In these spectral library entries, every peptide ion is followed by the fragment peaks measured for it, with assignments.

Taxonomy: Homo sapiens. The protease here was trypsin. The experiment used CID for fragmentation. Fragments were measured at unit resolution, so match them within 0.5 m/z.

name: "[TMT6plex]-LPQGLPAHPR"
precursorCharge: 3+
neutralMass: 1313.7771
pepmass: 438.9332
mz_values: [175.2, 205.2, 230.3, 248.3, 272.3, 273.5, 284.9, 289.4, 306.0, 313.4, 343.3, 345.6, 355.8, 359.0, 361.7, 364.9, 369.9, 373.0, 376.3, 377.4, 394.6, 398.0, 399.7, 406.8, 409.5, 417.3, 418.3, 419.6, 421.3, 424.1, 427.0, 430.1, 431.9, 433.1, 454.3, 457.3, 479.9, 489.3, 497.3, 522.4, 523.6, 542.0, 547.3, 549.3, 557.0, 568.3, 572.1, 576.7, 577.4, 578.4, 590.4, 596.4, 605.2, 606.2, 625.3, 626.4, 646.3, 719.2, 720.2, 721.3, 738.3, 739.3, 747.2, 748.3]
intensity_values: [2, 2, 3, 3, 25, 4, 10, 58, 3, 31, 4, 3, 4, 2, 3, 6, 7, 2, 12, 2, 3, 3, 3, 4, 13, 2, 3, 9, 6, 6, 3, 15, 2, 3, 2, 4, 10, 2, 6, 7, 7, 7, 2, 3, 2, 5, 3, 3, 100, 19, 3, 2, 20, 8, 70, 13, 3, 3, 2, 4, 21, 7, 2, 3]
label: ["y1", null, null, null, "y2", null, "b3^2+", "y5^2+", null, "b4^2+", "b1", null, null, null, null, null, null, null, null, null, null, null, null, null, "b6-H2O^2+ or y3", null, null, null, null, null, null, null, null, null, null, null, null, null, null, null, null, null, null, null, null, "b3", null, null, "y5", "y5 isotope", null, null, null, null, "b4", "b4 isotope", null, null, null, null, "b5", "b5 isotope", null, null]
Estimated confidence: almost certain, 99%

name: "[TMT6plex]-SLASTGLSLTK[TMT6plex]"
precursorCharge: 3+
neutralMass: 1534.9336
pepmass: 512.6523
mz_values: [210.2, 265.8, 286.9, 330.4, 339.2, 348.5, 364.8, 373.8, 376.3, 377.4, 386.7, 390.9, 405.0, 415.5, 421.2, 430.4, 433.4, 438.8, 447.2, 450.7, 454.2, 455.4, 456.4, 459.6, 464.9, 468.2, 473.9, 477.4, 478.4, 483.0, 487.0, 489.5, 494.9, 498.9, 500.8, 503.9, 506.7, 520.4, 521.5, 530.5, 566.9, 570.8, 572.2, 573.4, 575.4, 580.9, 590.3, 591.5, 620.6, 635.3, 657.3, 659.3, 660.4, 677.0, 689.2, 734.1, 746.3, 747.3, 787.4, 859.3, 860.3, 928.4, 929.4, 946.4]
intensity_values: [3, 2, 5, 18, 2, 9, 8, 4, 56, 8, 3, 3, 7, 5, 3, 22, 3, 6, 5, 4, 4, 4, 5, 7, 30, 6, 33, 83, 8, 3, 3, 3, 20, 4, 43, 15, 22, 3, 60, 34, 3, 9, 19, 3, 2, 100, 10, 2, 10, 5, 2, 15, 4, 10, 3, 6, 16, 6, 5, 8, 3, 10, 3, 3]
label: [null, null, null, null, null, null, "b6-H2O^2+", "b6^2+", "y1", "y1 isotope", null, null, null, null, null, "b7^2+ or b2", null, null, null, null, null, null, null, null, "b8-H2O^2+", null, "b8^2+", "y2", "y2 isotope", null, null, null, null, null, null, null, "precursor-H2O^3+", null, "b9-H2O^2+", "b9^2+", null, null, null, null, null, "b10^2+", "y3", null, null, null, null, "y4-H2O", null, null, "b5", null, "b6", "b6 isotope", null, "b7", "b7 isotope", "b8-H2O", "b8-H2O isotope", "b8"]
Estimated confidence: almost certain, 99%